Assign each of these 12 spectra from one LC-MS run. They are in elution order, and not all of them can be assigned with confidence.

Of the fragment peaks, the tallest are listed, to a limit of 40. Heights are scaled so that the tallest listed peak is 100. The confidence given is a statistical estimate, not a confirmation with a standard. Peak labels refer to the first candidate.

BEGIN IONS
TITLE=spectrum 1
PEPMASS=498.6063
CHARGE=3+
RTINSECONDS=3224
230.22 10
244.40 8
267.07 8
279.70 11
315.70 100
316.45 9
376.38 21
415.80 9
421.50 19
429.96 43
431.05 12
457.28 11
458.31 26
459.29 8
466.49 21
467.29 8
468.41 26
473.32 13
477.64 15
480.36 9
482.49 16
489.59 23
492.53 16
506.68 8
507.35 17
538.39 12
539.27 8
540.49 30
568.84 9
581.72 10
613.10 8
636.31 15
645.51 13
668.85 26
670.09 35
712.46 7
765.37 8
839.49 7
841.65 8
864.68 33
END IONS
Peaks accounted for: 376.38 is y1; 507.35 is y2; 636.31 is y3; 765.37 is y4; 864.68 is y5; 315.70 is b3²⁺; 429.96 is b5²⁺; 712.46 is b4-NH3
Peptide candidates:
* [TMT6plex]-RQ[Deamidated]DVEEMK[TMT6plex] (95%)
Calculated mass: 1492.7961 Da
Bond coverage: 5 of 7

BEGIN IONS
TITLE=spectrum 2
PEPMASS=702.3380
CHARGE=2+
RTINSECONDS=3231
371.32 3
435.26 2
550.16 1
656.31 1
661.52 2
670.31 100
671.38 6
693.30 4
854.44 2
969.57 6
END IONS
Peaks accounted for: 435.26 is y3; 854.44 is b6; 969.57 is b7; 661.52 is y5-H2O; 693.30 is parent-H2O²⁺
Peptide candidates:
* [TMT6plex]-SYSASEDM[Oxidation]IR (60%)

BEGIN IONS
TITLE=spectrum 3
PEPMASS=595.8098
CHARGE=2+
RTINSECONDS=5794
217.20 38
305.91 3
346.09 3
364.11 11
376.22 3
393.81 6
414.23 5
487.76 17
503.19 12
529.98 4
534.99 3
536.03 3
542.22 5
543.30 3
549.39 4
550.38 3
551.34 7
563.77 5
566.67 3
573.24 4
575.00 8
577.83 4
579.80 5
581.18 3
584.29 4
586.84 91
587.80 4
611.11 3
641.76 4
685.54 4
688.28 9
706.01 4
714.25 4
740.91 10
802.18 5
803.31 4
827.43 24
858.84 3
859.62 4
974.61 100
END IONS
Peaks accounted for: 217.20 is y2; 364.11 is y3; 688.28 is y7; 503.19 is b2; 714.25 is b5; 827.43 is b6; 974.61 is b7; 346.09 is y3-H2O; 573.24 is y6-H2O; 586.84 is parent-H2O²⁺
Peptide candidates:
* [TMT6plex]-LC[Carbamidomethyl]PGGIM[Oxidation]PT (98%)
Calculated mass: 1189.6038 Da
Bond coverage: 4 of 8

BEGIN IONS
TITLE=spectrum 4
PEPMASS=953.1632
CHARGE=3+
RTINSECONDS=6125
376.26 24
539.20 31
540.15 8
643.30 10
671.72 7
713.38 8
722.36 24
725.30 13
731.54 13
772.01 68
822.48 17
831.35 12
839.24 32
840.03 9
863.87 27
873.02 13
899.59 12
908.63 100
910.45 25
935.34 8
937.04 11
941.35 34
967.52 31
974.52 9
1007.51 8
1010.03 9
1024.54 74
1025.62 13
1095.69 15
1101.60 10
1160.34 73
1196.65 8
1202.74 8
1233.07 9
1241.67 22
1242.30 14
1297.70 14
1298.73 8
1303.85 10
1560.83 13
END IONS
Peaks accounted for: 376.26 is y1; 539.20 is y2; 725.30 is y3; 910.45 is y5; 967.52 is y6; 1024.54 is y7; 1095.69 is y8; 1196.65 is y9; 1297.70 is y10; 1101.60 is b8; 1202.74 is b9; 731.54 is b12²⁺; 1560.83 is b13; 831.35 is b14²⁺; 974.52 is b18²⁺; 1010.03 is b19²⁺; 1160.34 is b21²⁺; 1241.67 is b22²⁺; 713.38 is b5-NH3; 671.72 is b11-H2O²⁺; 722.36 is b12-H2O²⁺; 772.01 is b13-H2O²⁺; 873.02 is b15-H2O²⁺; 908.63 is b16-H2O²⁺; 937.04 is b17-H2O²⁺; 822.48 is y4-NH3 or b14-H2O²⁺; 1007.51 is y7-NH3 or y17²⁺; 1233.07 is b22-H2O²⁺ or b22-NH3²⁺; 540.15 is y2+i; 1025.62 is y7+i; 1298.73 is y10+i
Peptide candidates:
* [TMT6plex]-TALTNDQQTTGTVTTAGGANWYK[TMT6plex] (99%)
Calculated mass: 2856.4659 Da
Bond coverage: 13 of 22

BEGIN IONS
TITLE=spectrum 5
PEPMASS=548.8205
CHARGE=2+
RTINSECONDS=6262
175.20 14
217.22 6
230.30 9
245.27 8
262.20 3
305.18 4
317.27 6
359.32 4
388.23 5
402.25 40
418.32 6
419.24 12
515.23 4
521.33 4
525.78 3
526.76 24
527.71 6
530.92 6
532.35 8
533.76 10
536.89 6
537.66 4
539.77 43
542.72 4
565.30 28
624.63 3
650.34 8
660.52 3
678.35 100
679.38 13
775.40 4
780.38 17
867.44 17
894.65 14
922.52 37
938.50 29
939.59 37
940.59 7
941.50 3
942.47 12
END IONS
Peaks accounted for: 175.20 is y1; 419.24 is y3; 532.35 is y4; 679.38 is y5; 780.38 is y6; 317.27 is b1; 418.32 is b2; 565.30 is b3; 678.35 is b4; 775.40 is b5; 922.52 is b6; 305.18 is y2-NH3; 402.25 is y3-NH3; 515.23 is y4-NH3; 660.52 is b4-H2O; 539.77 is parent-H2O²⁺
Peptide candidates:
* [TMT6plex]-STFLPFR (99%)
Calculated mass: 1095.6280 Da
Bond coverage: 6 of 6

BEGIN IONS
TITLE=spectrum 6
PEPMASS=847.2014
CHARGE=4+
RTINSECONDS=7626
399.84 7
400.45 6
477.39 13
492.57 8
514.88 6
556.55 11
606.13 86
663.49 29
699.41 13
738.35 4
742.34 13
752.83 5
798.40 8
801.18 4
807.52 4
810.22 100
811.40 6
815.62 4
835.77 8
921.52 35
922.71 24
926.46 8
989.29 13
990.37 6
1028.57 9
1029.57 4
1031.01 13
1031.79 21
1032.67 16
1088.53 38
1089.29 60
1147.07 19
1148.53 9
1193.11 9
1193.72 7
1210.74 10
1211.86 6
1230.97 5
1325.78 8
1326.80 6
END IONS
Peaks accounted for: 400.45 is y4; 1028.57 is y9; 514.88 is y9²⁺; 1325.78 is y12; 663.49 is y12²⁺; 1088.53 is y20²⁺; 1230.97 is y23²⁺; 699.41 is b4; 798.40 is b5; 926.46 is b6; 556.55 is b8²⁺; 1210.74 is b9; 606.13 is b9²⁺; 1193.11 is y22-H2O²⁺; 1031.01 is b17²⁺ or y19-H2O²⁺; 1029.57 is y9+i; 1211.86 is b9+i; 1326.80 is y12+i
Peptide candidates:
* [TMT6plex]-FPPQVQGQVPVVQGQQ[Deamidated]LPAEPQQQFAGPR (25%)
* [TMT6plex]-FPPQVQGQVPVVQ[Deamidated]GQQLPAEPQQQFAGPR (25%)
* [TMT6plex]-FPPQVQGQVPVVQGQ[Deamidated]QLPAEPQQQFAGPR (25%)
Too few site-determining ions to place the modification firmly.

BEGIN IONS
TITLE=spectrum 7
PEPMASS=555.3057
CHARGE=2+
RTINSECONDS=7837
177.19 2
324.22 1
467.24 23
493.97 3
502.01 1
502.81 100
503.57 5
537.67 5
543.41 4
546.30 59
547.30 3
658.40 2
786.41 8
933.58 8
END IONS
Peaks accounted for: 177.19 is y2; 324.22 is y3; 543.41 is b3; 658.40 is b4; 786.41 is b5; 933.58 is b6; 546.30 is parent-H2O²⁺
Peptide candidates:
* [TMT6plex]-SLLDQFAS (95%)
Calculated mass: 1108.5967 Da
Bond coverage: 4 of 7

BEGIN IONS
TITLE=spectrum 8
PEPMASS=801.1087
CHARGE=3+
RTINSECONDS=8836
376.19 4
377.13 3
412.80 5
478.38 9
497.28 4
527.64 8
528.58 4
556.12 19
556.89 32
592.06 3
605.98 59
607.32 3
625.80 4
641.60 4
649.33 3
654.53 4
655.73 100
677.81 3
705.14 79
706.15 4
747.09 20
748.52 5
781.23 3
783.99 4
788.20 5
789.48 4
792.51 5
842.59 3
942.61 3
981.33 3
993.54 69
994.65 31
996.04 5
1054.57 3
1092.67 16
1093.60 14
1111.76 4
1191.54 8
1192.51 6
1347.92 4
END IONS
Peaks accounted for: 993.54 is y8; 497.28 is y8²⁺; 1092.67 is y9; 1191.54 is y10; 1347.92 is y12; 842.59 is b7; 478.38 is b8²⁺; 1054.57 is b9; 1111.76 is b10; 556.12 is b10²⁺; 605.98 is b11²⁺; 655.73 is b12²⁺; 705.14 is b13²⁺; 994.65 is y8+i; 1192.51 is y10+i
Peptide candidates:
* [TMT6plex]-GQPTASALVGVVVPDYC[Carbamidomethyl]GLLR (90%)
Calculated mass: 2400.3038 Da
Bond coverage: 7 of 20

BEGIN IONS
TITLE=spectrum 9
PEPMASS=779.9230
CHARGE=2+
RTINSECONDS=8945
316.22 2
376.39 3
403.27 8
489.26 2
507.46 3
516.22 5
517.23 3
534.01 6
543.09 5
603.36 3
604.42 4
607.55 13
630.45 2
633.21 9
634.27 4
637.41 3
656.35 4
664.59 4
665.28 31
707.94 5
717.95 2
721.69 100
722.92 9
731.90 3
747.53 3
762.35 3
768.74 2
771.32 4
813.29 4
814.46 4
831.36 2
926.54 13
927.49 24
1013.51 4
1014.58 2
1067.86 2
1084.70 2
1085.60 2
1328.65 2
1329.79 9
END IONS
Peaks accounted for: 633.21 is y6; 489.26 is b3; 603.36 is b4; 813.29 is b6; 926.54 is b7; 1013.51 is b8; 1084.70 is b9; 1328.65 is b11; 634.27 is y6+i; 1014.58 is b8+i
Peptide candidates:
* [TMT6plex]-GAMNPIISAEDIV (90%)
Calculated mass: 1557.8275 Da
Bond coverage: 7 of 12

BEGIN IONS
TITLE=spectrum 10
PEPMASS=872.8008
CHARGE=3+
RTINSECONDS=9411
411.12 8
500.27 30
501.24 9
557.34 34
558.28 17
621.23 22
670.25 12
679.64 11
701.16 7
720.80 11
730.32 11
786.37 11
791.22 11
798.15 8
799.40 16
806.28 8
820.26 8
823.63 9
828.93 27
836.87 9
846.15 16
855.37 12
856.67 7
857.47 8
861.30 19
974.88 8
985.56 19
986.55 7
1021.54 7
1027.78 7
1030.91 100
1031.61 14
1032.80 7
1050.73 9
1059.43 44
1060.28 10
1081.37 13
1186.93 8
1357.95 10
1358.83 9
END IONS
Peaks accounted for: 500.27 is y4; 557.34 is y5; 670.25 is y6; 1027.78 is y9; 985.56 is b8; 1357.95 is b12; 679.64 is b12²⁺; 730.32 is b13²⁺; 846.15 is b15²⁺; 1030.91 is b18²⁺; 1059.43 is b19²⁺; 1021.54 is b18-H2O²⁺; 501.24 is y4+i; 986.55 is b8+i
Peptide candidates:
* [TMT6plex]-ASTLVQGVTTAVTMTQQLGPQQQ (90%)
Calculated mass: 2615.3792 Da
Bond coverage: 8 of 22

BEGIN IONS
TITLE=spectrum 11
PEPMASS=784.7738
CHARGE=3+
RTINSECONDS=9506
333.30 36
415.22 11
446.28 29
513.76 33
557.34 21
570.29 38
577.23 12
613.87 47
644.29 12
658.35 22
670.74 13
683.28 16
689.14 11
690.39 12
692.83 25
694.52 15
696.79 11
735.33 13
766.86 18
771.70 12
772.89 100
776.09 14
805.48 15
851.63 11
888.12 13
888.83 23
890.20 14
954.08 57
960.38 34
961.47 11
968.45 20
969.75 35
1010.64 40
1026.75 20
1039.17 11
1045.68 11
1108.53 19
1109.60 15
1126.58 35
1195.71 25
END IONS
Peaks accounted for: 333.30 is y3; 446.28 is y4; 577.23 is y5; 690.39 is y6; 805.48 is y7; 968.45 is y8; 1126.58 is y10; 557.34 is b3; 658.35 is b4; 969.75 is b7; 1026.75 is b8; 613.87 is b10²⁺; 888.83 is b15²⁺; 954.08 is b16²⁺; 1010.64 is b17²⁺; 1039.17 is b18²⁺; 692.83 is y13²⁺ or b12²⁺
Peptide candidates:
* [TMT6plex]-TLITPTLGLSGTYDLMLGTR (99%)
Calculated mass: 2351.2973 Da
Bond coverage: 12 of 19

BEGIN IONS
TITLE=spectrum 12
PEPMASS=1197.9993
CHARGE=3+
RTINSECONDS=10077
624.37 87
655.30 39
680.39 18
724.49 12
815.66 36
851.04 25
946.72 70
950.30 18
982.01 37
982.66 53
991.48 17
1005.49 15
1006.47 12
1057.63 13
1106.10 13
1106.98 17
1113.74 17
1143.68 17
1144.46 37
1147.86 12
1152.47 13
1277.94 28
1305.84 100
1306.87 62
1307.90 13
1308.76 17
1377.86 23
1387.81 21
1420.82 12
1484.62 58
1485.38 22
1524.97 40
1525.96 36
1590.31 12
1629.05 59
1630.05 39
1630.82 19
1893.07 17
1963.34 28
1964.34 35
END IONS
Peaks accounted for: 624.37 is y6; 1305.84 is y13; 1629.05 is y16; 950.30 is y19²⁺; 655.30 is b4; 1377.86 is b12; 1524.97 is b13; 946.72 is b17²⁺; 1963.34 is b18; 982.01 is b18²⁺; 1143.68 is b21²⁺; 1484.62 is b28²⁺; 724.49 is a5; 1306.87 is y13+i; 1525.96 is b13+i; 1630.05 is y16+i; 1964.34 is b18+i
Peptide candidates:
* [TMT6plex]-EAPQPPASVGLTFPAQAAPLLPGEADLVPLPAAR picked at isotope +1 (55%)

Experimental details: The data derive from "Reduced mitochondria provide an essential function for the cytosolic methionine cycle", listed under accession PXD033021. Organism of origin: Paratrimastix pyriformis. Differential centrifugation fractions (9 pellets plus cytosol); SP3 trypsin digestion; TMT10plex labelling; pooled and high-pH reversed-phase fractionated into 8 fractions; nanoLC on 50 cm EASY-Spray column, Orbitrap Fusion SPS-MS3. Sample conditions: material: cells; tmt channels: differential centrifugation subcellular fractions (LOPIT). The peptides result from digestion with trypsin. Mass spectrometer Orbitrap Fusion, fragmentation CID. Expect fragment mass errors of up to 0.5 m/z.